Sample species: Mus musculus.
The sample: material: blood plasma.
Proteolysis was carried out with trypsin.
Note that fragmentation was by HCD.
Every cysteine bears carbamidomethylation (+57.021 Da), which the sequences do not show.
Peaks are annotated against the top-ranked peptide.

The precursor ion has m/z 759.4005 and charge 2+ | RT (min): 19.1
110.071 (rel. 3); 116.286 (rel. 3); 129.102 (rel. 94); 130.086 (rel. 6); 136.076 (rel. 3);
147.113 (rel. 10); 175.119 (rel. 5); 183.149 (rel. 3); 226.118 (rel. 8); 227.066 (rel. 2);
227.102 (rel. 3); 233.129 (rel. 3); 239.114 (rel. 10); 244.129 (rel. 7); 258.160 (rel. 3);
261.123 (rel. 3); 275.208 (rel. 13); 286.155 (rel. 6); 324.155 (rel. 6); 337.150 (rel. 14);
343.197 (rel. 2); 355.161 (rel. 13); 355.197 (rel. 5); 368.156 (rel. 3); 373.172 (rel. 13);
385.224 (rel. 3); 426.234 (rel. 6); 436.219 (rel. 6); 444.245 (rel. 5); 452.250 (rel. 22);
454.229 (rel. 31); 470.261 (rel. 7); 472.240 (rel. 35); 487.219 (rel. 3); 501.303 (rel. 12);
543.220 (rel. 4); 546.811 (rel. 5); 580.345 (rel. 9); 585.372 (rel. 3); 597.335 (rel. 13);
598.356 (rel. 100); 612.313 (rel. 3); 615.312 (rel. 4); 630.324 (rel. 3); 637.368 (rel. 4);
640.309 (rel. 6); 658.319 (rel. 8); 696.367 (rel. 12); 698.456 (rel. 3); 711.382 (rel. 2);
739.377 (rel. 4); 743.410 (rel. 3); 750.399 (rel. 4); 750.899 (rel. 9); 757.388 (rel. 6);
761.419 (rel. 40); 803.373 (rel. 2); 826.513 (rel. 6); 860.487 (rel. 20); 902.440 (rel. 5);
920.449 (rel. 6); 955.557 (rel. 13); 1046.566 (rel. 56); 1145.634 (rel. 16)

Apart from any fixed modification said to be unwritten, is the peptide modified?
No, there is none to report.

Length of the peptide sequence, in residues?
12 residues.

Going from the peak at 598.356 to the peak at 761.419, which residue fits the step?
Spacing 163.063 -> tyrosine (Y), residue mass 163.063.

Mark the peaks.
y1 = 147.113 | y2 = 275.208 | y4 = 501.303 | y5 = 598.356 | y6 = 761.419 | y7 = 860.487 | y8 = 1046.566 | y9 = 1145.634 | y10²⁺ = 637.368 | b3 = 373.172 | b4 = 472.240 | b5 = 658.319 | b6 = 757.388 | b7 = 920.449 | y1-H2O = 129.102 | y1-NH3 = 130.086 | y5-H2O = 580.345 | y6-H2O = 743.410 | b2-H2O = 227.066 | b3-H2O = 355.161 | b4-H2O = 454.229 | b5-H2O = 640.309 | b6-H2O = 739.377 | b7-H2O = 902.440 | a4 = 444.245 | a5 = 630.324 | precursor-H2O²⁺ = 750.399 | PE internal = 227.102 | YP-CO internal = 233.129 | DK internal = 244.129 | VW-CO internal = 258.160 | YP internal = 261.123 | VW internal = 286.155 | PPE internal = 324.155 | DKV internal = 343.197 | PEK internal = 355.197 | VWV internal = 385.224 | PPEK internal = 452.250 | YPPE internal = 487.219 | Y immonium = 136.076

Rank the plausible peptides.
1. EDKVWVYPPEKK, probability 99%

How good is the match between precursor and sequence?
Theoretical m/z 759.4036; mass error -4.0 ppm.